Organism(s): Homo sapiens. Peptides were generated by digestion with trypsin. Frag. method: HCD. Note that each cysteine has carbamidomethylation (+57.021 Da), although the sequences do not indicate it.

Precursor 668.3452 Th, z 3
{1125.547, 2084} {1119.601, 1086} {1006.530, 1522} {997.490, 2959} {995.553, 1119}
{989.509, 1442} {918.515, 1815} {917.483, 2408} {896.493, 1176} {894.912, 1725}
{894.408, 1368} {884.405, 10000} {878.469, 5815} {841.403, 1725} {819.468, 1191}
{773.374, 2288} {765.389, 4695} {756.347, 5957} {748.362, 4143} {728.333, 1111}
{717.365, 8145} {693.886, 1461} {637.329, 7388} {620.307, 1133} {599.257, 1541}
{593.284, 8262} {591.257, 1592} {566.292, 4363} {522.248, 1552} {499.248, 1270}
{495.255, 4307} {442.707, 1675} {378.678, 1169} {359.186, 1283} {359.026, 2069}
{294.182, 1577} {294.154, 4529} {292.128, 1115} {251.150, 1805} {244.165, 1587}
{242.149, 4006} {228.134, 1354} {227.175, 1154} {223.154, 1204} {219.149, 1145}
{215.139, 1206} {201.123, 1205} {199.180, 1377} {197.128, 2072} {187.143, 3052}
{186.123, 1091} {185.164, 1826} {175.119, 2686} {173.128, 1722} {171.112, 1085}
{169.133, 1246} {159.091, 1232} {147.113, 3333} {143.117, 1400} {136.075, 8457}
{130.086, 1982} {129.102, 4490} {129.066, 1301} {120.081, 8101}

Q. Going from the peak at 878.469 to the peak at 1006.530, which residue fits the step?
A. Gap: 128.061 | Match: glutamine (Q) | Residue mass: 128.059

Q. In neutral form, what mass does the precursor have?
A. Taking the proton mass 1.00728 off the m/z and then multiplying by 3 gives 2002.014 Da.

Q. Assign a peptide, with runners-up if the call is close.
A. [+43.0058]-IHPMAYQLQLQAASNFK
Match probability: 90%

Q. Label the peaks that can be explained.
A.
884.405 b7
136.075 imm. Y
593.284 b5
120.081 imm. F
637.329 y6
756.347 b6
878.469 y8
765.389 y7
294.154 b2
129.102 a1
566.292 y5
495.255 y4
748.362 y7-NH3
242.149 internal QL
147.113 y1
997.490 b8
1125.547 b9
130.086 y1-NH3
442.707 b7^2
591.257 internal PMAYQ
294.182 y2
522.248 b4
1006.530 y9
989.509 y9-NH3
499.248 b8^2
378.678 b6^2
620.307 y6-NH3
292.128 internal YQ

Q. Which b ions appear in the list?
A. b2, b4, b5, b6, b7, b8 and b9.